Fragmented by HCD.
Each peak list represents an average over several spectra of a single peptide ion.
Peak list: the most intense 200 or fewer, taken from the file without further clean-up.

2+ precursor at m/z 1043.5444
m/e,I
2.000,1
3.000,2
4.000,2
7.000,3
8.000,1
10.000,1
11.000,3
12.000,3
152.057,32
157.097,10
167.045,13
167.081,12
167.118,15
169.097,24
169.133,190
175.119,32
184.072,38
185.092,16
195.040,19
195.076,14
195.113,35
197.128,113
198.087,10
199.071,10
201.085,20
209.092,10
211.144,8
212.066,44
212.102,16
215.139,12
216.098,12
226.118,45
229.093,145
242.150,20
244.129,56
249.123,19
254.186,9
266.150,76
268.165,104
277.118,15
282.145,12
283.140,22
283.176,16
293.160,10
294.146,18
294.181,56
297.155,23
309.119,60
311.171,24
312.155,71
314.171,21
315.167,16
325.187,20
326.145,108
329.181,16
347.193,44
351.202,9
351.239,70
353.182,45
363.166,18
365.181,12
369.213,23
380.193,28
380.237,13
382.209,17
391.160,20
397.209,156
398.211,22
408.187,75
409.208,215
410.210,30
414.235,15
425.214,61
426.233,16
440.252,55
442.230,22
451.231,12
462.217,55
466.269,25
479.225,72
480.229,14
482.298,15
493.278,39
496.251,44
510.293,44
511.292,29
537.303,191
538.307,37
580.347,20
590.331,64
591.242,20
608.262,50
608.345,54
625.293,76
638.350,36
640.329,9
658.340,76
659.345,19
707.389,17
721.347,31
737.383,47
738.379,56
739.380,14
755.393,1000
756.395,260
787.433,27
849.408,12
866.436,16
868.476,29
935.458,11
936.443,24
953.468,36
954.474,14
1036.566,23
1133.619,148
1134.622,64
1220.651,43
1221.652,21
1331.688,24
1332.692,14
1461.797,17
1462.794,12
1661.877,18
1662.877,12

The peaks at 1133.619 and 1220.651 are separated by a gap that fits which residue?
Gap of 87.032 observed, consistent with residue mass 87.032 for serine (S).

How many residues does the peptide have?
Number of residues: 20.

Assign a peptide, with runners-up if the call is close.
NNPVAELQSPPAIPPVDKAE (confident)

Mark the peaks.
347.193: y3 | 462.217: y4 | 658.340: y6 | 755.393: y7 | 868.476: y8 | 1036.566: y10 | 1133.619: y11 | 1220.651: y12 | 1461.797: y14 | 1661.877: y16 | 229.093: b2 | 326.145: b3 | 425.214: b4 | 496.251: b5 | 625.293: b6 | 738.379: b7 | 866.436: b8 | 953.468: b9 | 1331.688: b13 | 201.085: y2-H2O | 329.181: y3-H2O | 640.329: y6-H2O | 737.383: y7-H2O | 212.066: b2-NH3 | 309.119: b3-NH3 | 408.187: b4-NH3 | 479.225: b5-NH3 | 608.262: b6-NH3 | 721.347: b7-NH3 | 849.408: b8-NH3 | 935.458: b9-H2O | 936.443: b9-NH3 | 157.097: int(SP-CO) | 167.081: int(SP-H2O) | 167.118: int(PP-CO) | 169.097: int(PA) | 169.133: int(PV-CO) | 185.092: int(SP) | 195.113: int(PP) | 197.128: int(PV) | 198.087: int(QS-H2O) | 211.144: int(IP) | 212.102: int(NP) | 216.098: int(QS) | 242.150: int(LQ) | 244.129: int(DK) | 266.150: int(PPA) | 268.165: int(PVA) | 282.145: int(SPP) | 294.181: int(PPV) | 311.171: int(NPV) | 312.155: int(PVD) | 314.171: int(AEL) | 315.167: int(DKA) | 353.182: int(SPPA) | 382.209: int(NPVA) | 397.209: int(PVAE) | 409.208: int(PPVD) | 410.210: int(QSPP) | 414.235: int(VDKA) | 426.233: int(LQSP) | 440.252: int(PVDK) | 442.230: int(AELQ) | 510.293: int(PVAEL) | 511.292: int(PVDKA) | 537.303: int(PPVDK) | 608.345: int(PPVDKA) | 638.350: int(PVAELQ) | 398.211: int(PVAE) isotope | 480.229: b5-NH3 isotope | 538.307: int(PPVDK) isotope | 659.345: y6 isotope | 739.380: b7 isotope | 756.395: y7 isotope | 954.474: b9 isotope | 1134.622: y11 isotope | 1221.652: y12 isotope | 1332.692: b13 isotope | 1462.794: y14 isotope | 1662.877: y16 isotope

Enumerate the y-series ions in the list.
y3, y4, y6, y7, y8, y10, y11, y12, y14 and y16.